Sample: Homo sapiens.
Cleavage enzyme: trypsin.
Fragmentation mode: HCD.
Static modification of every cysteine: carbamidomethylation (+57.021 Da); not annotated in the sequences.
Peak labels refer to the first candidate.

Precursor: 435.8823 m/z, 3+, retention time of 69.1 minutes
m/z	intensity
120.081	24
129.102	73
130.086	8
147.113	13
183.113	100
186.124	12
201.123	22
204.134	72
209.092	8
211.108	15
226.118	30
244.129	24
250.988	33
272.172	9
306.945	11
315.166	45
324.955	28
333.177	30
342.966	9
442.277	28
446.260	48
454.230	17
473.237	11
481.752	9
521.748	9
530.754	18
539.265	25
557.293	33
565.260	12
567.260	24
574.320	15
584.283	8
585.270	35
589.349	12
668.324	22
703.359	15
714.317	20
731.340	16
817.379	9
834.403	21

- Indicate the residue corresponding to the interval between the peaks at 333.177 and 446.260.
  The residue matching the gap of 113.083 is leucine or isoleucine (L/I), residue mass 113.084.

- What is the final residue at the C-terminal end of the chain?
  Lysine [K].

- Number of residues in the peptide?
  The peptide has 11 residues.

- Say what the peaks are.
  - 129.102: y1-H2O
- 204.134: y2
- 446.260: y4
- 315.166: y3-H2O
- 585.270: b5-H2O
- 557.293: y5-NH3
- 333.177: y3
- 539.265: y9^2
- 244.129: int DK
- 201.123: a2
- 834.403: y7
- 714.317: b6-H2O
- 530.754: y9-NH3^2
- 454.230: b4-H2O
- 703.359: y6
- 211.108: b2-H2O
- 574.320: y5
- 147.113: y1
- 186.124: y2-H2O
- 473.237: y8-NH3^2
- 481.752: y8^2
- 817.379: y7-NH3
- 130.086: y1-NH3

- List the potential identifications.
    EVDKMEQLEGK - very strong

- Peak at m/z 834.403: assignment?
  For m/z 834.403, the assignment is y7: the last 7 residues (MEQLEGK), charge 1+.

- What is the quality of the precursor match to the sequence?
  That is an error of -2.4 ppm, since the calculated m/z is 435.8833.